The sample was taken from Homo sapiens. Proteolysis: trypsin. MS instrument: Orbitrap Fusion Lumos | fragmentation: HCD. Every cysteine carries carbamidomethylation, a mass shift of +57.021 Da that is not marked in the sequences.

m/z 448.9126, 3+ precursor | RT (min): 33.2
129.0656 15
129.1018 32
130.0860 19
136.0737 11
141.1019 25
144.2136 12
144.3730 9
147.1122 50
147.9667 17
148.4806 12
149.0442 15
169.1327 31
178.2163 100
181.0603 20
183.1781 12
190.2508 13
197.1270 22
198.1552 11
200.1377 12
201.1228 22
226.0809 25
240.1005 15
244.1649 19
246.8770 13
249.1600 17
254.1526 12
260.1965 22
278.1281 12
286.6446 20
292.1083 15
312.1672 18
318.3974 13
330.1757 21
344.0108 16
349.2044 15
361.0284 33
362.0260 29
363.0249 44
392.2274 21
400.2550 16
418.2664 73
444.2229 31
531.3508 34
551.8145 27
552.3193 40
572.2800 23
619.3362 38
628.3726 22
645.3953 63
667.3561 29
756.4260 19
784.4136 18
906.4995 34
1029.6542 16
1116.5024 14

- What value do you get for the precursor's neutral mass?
  Neutral mass = 3 × (m/z − 1.00728) = 1343.716 Da.

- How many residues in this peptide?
  Length: 11 residues.

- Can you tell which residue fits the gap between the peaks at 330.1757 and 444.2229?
  gap=114.0472; residue=asparagine (N); residue mass=114.0429

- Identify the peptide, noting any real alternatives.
  K(+114.04)SNQQNLGTIK (firm)

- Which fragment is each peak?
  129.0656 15 none
129.1018 32 y1-H2O
130.0860 19 y1-NH3
136.0737 11 none
141.1019 25 none
144.2136 12 none
144.3730 9 none
147.1122 50 y1
147.9667 17 none
148.4806 12 none
149.0442 15 none
169.1327 31 none
178.2163 100 none
181.0603 20 none
183.1781 12 none
190.2508 13 none
197.1270 22 none
198.1552 11 none
200.1377 12 none
201.1228 22 y4-NH3++
226.0809 25 none
240.1005 15 none
244.1649 19 none
246.8770 13 none
249.1600 17 none
254.1526 12 none
260.1965 22 y2
278.1281 12 b4-NH3++
286.6446 20 b4++
292.1083 15 none
312.1672 18 b2-H2O
318.3974 13 none
330.1757 21 b2
344.0108 16 none
349.2044 15 none
361.0284 33 none
362.0260 29 none
363.0249 44 none
392.2274 21 none
400.2550 16 y4-H2O
418.2664 73 y4
444.2229 31 b3
531.3508 34 y5
551.8145 27 none
552.3193 40 none
572.2800 23 b4
619.3362 38 none
628.3726 22 y6-NH3
645.3953 63 y6
667.3561 29 none
756.4260 19 y7-NH3
784.4136 18 none
906.4995 34 none
1029.6542 16 none
1116.5024 14 none